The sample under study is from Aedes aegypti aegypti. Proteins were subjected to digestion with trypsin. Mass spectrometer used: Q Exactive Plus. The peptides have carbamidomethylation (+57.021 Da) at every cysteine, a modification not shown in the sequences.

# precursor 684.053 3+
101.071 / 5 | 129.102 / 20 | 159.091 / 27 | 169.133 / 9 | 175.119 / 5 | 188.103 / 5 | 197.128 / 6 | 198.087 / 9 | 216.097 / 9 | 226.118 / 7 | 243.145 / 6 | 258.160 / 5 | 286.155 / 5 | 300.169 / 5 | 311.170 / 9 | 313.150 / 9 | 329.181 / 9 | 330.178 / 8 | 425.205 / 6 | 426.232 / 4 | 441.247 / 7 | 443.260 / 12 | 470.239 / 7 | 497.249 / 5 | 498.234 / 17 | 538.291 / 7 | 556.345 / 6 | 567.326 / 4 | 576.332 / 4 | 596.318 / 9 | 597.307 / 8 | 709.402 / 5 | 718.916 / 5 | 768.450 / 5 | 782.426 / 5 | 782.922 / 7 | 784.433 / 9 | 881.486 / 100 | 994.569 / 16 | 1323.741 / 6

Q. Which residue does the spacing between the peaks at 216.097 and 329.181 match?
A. Subtraction gives 113.084, which matches the residue mass of leucine or isoleucine (L/I) (113.084).

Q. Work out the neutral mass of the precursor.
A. Using (m/z − 1.00728) × 3, the mass is 2049.137 Da.

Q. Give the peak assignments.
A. 175.12 [y1 +R] | 784.43 [y6] | 881.49 [y7 +P] | 441.25 [y7^2] | 994.57 [y8 +L] | 1323.74 [y11 +SNK] | 718.92 [y12^2 +I] | 768.45 [y13^2 +V] | 216.10 [b2 +QS] | 329.18 [b3 +L] | 198.09 [b2-H2O] | 311.17 [b3-H2O] | 497.25 [b4-H2O] | 498.23 [b4-NH3] | 596.32 [b5-H2O] | 597.31 [b5-NH3] | 709.40 [b6-H2O] | 576.33 [b10-H2O^2] | 101.07 [a1] | 188.10 [a2] | 169.13 [int. PV-CO] | 197.13 [int. PV] | 243.15 [int. NK] | 258.16 [int. WV-CO] | 286.16 [int. WV] | 300.17 [int. LW] | 330.18 [int. SNK] | 443.26 [int. ISNK] | 159.09 [W immonium]

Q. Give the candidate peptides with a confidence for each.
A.
#1 QSLWVISNKLPVFLYSR, 99%

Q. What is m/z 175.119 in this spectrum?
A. Ion: y1. m/z: 175.119. Corresponds to the last residue (R), charge 1+.